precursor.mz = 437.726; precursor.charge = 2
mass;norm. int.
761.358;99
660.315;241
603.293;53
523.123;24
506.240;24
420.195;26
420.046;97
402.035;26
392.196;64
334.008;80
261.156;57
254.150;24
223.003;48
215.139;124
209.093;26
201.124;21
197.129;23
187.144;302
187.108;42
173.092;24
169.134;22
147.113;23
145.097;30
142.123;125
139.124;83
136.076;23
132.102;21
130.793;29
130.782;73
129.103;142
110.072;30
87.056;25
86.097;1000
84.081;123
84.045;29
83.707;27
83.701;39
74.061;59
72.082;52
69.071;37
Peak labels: y1 +K at 147.113, y3 +GG at 261.156, y4 +M at 392.196, y5 +N at 506.240, y6 +P at 603.293, y7 +G at 660.315, y8 +T at 761.358, b2 +IT at 215.139, y1-H2O at 129.103, y2-NH3 at 187.108, b2-H2O at 197.129, b3-H2O at 254.150, a2 at 187.144, imm(T) at 74.061, imm(K-NH3) at 84.081, imm(L/I) at 86.097, imm(N) at 87.056
Sequence: ITGPNMGGK
Match probability: 0.99
Chemical formula: C36H63N11O12S
Monoisotopic mass: 873.4378 Da
Bonds covered: 7 of 8
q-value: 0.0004

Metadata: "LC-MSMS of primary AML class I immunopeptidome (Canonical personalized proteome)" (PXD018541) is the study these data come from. The sample analysed here came from Homo sapiens. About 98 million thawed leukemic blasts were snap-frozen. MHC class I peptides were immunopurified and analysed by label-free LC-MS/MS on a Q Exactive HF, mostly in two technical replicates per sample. No protease step here; the peptides were measured undigested. Instrument for these spectra: Q Exactive HF.